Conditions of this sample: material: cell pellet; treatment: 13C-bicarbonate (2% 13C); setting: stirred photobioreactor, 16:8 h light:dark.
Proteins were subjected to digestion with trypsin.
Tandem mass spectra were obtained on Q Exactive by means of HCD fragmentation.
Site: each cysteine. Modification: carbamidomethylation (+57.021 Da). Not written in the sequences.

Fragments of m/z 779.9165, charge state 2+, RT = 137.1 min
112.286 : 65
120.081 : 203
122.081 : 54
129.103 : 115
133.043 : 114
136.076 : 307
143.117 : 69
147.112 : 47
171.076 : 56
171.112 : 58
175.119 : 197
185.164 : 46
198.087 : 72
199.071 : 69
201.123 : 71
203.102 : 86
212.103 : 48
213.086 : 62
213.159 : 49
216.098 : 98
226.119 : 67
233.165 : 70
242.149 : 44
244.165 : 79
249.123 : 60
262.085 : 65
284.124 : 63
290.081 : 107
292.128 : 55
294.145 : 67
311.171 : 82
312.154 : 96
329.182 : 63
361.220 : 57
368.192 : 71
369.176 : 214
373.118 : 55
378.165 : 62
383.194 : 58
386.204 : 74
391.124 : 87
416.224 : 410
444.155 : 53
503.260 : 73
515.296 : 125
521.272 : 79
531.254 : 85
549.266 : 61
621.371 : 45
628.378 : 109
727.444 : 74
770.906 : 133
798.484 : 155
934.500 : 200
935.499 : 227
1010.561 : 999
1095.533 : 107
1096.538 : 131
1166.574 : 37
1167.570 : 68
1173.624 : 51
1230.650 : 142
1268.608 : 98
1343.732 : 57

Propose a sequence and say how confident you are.
QSLGYPDAVIVPGSR, probability 0.99

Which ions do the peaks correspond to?
1010.561 = y10; 416.224 = y4; 136.076 = Y immonium; 369.176 = b4-17; 175.119 = y1; 798.484 = y8; 1230.650 = y12; 770.906 = precursor-18(2+); 515.296 = y5; 628.378 = y6; 216.098 = b2; 312.154 = b3-17; 531.254 = b5-18; 311.171 = b3-18; 521.272 = a5; 386.204 = b4; 727.444 = y7; 198.087 = b2-18; 201.123 = internal SL; 368.192 = b4-18; 143.117 = internal LG-28; 199.071 = b2-17; 284.124 = internal PDA; 329.182 = b3; 213.086 = internal PD; 549.266 = b5; 383.194 = internal PDAV; 171.112 = internal LG; 1343.732 = y13; 1173.624 = y11; 213.159 = internal VI; 185.164 = internal VI-28

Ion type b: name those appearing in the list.
b2, b3, b4 and b5.

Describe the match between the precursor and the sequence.
theoretical_mz=779.9148; error=+2.1 ppm.

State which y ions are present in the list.
y1, y4, y5, y6, y7, y8, y10, y11, y12 and y13.

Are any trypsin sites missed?
No missed sites.